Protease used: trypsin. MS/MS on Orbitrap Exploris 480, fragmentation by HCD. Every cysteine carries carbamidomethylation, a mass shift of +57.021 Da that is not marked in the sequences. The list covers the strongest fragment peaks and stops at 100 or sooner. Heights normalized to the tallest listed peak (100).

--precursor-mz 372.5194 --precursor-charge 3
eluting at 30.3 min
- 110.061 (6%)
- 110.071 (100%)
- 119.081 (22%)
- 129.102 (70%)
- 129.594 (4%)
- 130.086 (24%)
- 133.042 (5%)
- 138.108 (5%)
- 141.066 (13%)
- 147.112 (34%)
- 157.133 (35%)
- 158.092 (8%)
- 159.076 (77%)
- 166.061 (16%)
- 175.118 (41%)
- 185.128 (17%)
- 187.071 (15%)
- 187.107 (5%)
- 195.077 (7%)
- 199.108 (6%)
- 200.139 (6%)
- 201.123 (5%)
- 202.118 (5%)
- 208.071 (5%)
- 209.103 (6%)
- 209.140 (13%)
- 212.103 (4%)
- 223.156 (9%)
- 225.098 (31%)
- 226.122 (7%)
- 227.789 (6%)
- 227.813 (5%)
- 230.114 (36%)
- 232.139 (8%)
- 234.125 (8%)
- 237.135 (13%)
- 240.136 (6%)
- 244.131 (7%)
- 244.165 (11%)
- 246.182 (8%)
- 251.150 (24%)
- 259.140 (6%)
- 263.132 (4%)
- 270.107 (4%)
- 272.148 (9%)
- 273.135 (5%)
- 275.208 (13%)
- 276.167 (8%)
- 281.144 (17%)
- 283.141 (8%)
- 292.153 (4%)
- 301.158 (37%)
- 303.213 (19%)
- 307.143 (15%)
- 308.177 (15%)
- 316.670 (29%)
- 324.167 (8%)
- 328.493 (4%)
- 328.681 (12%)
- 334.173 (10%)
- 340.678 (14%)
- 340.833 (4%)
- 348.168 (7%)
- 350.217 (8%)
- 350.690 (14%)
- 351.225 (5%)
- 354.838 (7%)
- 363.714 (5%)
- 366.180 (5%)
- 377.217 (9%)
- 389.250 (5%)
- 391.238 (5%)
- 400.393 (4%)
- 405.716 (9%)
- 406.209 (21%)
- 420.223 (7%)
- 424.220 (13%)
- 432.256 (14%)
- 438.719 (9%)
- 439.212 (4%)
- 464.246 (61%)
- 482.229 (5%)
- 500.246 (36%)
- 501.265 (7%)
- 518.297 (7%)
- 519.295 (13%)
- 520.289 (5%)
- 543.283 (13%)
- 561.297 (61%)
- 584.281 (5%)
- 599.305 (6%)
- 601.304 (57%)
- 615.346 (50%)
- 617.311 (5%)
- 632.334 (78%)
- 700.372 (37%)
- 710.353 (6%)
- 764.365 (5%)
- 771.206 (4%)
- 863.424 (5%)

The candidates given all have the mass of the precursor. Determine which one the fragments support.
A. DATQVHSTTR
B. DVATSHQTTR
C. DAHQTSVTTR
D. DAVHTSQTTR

Final answer: A, DATQVHSTTR.

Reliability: almost certain, 99%
Identified fragments:
175.118,y(1)
276.167,y(2)
377.217,y(3)
464.246,y(4)
601.304,y(5)
301.158,y(5)(2+)
700.372,y(6)
350.690,y(6)(2+)
187.071,b(2)
158.092,y(1)-NH3
259.140,y(2)-NH3
584.281,y(5)-NH3
292.153,y(5)-H2O(2+)
405.716,y(7)-H2O(2+)
406.209,y(7)-NH3(2+)
270.107,b(3)-H2O
159.076,a(2)
324.167,int(VHS)
110.071,immonium H